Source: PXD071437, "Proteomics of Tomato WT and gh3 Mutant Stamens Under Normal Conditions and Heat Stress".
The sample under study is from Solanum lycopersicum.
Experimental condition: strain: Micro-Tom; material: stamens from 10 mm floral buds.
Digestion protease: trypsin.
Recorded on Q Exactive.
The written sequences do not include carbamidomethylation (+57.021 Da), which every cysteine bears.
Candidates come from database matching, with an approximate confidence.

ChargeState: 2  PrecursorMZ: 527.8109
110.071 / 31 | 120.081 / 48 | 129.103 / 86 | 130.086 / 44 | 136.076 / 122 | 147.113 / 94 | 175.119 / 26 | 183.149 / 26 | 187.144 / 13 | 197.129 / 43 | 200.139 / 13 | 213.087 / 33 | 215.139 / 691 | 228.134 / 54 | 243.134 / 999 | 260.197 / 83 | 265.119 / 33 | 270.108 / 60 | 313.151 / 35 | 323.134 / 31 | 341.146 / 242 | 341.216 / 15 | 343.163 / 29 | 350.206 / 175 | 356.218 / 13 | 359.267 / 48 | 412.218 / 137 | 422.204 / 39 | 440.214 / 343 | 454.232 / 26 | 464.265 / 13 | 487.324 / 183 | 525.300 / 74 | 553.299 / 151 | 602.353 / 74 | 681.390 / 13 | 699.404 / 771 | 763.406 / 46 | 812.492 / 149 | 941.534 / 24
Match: LEIPDGAVIK
Certainty: 99%
Lower-ranked matches: none
Modifications: none; Calculated mass: 1053.6070 Da; Precursor mass error: +0.2 ppm; Protein: UTP--glucose-1-phosphate uridylyltransferase (A0A3Q7GKC8); Position in protein: 458-467; Species: Solanum lycopersicum; Order not shown by the fragments: G6-A7
Explained peaks:
y1 147.113
y2 260.197
y3 359.267
y5 487.324
y6 602.353
y7 699.404
y7++ 350.206
y8 812.492
y9 941.534
b2 243.134
b3 356.218
y1-H2O 129.103
y1-NH3 130.086
y7-H2O 681.390
a2 215.139
internal PD 213.087
internal GAV 228.134
internal PDG 270.108
internal PDGA 341.146
internal GAVI 341.216
internal DGAV 343.163
internal PDGAV 440.214
internal PDGAVI 553.299